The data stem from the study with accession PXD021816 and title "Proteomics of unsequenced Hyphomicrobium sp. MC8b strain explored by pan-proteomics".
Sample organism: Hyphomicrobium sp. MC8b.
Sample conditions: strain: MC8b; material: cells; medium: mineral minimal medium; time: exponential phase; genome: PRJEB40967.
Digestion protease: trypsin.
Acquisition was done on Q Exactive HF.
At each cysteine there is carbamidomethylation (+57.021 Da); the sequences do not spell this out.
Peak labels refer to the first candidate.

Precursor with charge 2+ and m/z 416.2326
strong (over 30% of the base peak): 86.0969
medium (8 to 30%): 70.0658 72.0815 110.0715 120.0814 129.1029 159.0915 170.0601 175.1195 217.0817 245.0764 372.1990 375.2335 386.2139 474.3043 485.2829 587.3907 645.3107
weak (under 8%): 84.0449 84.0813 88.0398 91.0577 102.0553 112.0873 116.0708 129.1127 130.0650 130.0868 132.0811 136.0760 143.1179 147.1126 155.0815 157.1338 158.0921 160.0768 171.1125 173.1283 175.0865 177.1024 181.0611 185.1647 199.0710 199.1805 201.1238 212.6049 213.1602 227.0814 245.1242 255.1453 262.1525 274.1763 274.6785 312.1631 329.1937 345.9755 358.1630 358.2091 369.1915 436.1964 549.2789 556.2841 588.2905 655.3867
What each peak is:
y1 +R	175.1195
y2 +S	262.1525
y3 +I	375.2335
y4 +V	474.3043
y5 +L	587.3907
b2 +DE	245.0764
b3 +L	358.1630
y1-NH3	158.0921
y2-NH3	245.1242
y3-NH3	358.2091
a1	88.0398
a2	217.0817
int IS-CO	173.1283
int LV-CO	185.1647
int IS	201.1238
int LV	213.1602
imm V	72.0815
imm E-H2O	84.0449
imm L/I	86.0969
imm E	102.0553
imm R-NH3	112.0873
imm R	129.1127
Best match: DELVISR (99%)
Modifications: none
Theoretical neutral mass: 830.4498 Da
Error: +1.0 ppm
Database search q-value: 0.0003
Protein: Leucine--tRNA ligase (leuS, A0A1I7NSD5)
Precursor neutral mass: 830.451 Da